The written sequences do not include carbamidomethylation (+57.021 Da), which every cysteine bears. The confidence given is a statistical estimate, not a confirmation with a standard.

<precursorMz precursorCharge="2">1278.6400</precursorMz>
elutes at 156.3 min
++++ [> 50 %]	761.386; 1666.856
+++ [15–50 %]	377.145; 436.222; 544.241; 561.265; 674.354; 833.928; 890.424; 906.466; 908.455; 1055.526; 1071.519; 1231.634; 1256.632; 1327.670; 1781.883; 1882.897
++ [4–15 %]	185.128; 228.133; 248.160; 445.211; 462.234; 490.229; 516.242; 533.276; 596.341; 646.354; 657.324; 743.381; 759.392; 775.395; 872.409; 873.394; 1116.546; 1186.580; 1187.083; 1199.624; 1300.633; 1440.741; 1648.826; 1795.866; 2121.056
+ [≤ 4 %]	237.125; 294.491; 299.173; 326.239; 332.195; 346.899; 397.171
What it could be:
1. AIFDNITDPELAGKYFPLDGMTK - 99%
Mods: none
Elemental formula: C117H178N26O36S
Mass error: +1.4 ppm
Bond coverage: 16 of 22
Taxon: Caenorhabditis elegans
Explained peaks: {"b2": 185.128, "internal NI": 228.133, "y2": 248.160, "b3": 332.195, "internal FDN": 377.145, "y4": 436.222, "internal IFDN": 490.229, "b5-NH3": 544.241, "b5": 561.265, "internal PELAGK": 596.341, "a6": 646.354, "b6-NH3": 657.324, "b6": 674.354, "b14^2": 743.381, "y7": 761.386, "b7": 775.395, "y15^2": 833.928, "b8-H2O": 872.409, "b8-NH3": 873.394, "b8": 890.424, "y8": 908.455, "y19^2": 1055.526, "y9": 1071.519, "y21^2": 1186.580, "y21^2+i": 1187.083, "y10": 1199.624, "y11": 1256.632, "b12": 1300.633, "y12": 1327.670, "y13": 1440.741, "b15": 1648.826, "y15": 1666.856, "y16": 1781.883, "b16": 1795.866, "y17": 1882.897, "b19": 2121.056}

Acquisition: The analysed material came from Caenorhabditis elegans. Conditions of this sample: material: whole worms; extract: tryptic digest of worm lysate. Protease used: trypsin. MS used: Q Exactive.